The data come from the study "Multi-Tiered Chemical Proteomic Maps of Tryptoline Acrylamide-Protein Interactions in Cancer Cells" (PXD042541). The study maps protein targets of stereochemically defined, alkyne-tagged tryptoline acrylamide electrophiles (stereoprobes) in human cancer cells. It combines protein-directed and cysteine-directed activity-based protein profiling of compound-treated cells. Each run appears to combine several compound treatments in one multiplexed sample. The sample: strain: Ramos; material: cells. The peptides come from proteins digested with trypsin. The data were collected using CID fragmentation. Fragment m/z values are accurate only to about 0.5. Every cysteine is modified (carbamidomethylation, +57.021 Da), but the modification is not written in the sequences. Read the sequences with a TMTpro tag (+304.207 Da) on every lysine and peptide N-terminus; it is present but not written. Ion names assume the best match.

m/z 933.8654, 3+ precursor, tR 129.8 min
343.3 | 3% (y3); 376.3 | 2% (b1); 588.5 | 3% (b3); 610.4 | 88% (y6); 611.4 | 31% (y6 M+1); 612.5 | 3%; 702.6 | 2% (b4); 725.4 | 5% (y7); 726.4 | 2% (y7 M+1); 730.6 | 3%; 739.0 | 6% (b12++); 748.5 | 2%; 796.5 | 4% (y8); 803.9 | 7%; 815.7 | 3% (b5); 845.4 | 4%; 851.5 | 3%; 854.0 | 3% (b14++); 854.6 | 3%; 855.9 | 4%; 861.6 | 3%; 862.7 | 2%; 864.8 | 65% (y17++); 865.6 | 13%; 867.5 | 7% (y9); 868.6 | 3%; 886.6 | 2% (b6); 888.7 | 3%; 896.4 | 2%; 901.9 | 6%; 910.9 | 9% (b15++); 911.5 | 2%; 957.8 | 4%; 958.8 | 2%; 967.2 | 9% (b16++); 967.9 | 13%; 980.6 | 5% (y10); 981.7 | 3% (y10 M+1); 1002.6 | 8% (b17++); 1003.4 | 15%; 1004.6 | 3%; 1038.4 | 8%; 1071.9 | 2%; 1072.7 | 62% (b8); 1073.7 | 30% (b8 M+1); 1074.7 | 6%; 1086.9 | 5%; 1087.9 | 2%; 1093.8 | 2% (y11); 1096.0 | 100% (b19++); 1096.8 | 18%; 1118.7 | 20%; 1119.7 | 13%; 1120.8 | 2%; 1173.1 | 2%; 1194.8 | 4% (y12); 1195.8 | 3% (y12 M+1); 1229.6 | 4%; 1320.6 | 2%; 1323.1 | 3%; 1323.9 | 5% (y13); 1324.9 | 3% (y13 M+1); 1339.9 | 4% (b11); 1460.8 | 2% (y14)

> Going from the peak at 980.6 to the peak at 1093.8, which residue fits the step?
Observed 113.2, residue mass 113.1, matched to leucine or isoleucine (L/I).

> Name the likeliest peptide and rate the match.
ALVNLAADPGLHETLLAADPGLPAR (very strong)

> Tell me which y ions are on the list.
y3, y6, y7, y8, y9, y10, y11, y12, y13, y14 and y17.

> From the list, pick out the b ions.
b1, b3, b4, b5, b6, b8, b11, b12, b14, b15, b16, b17 and b19.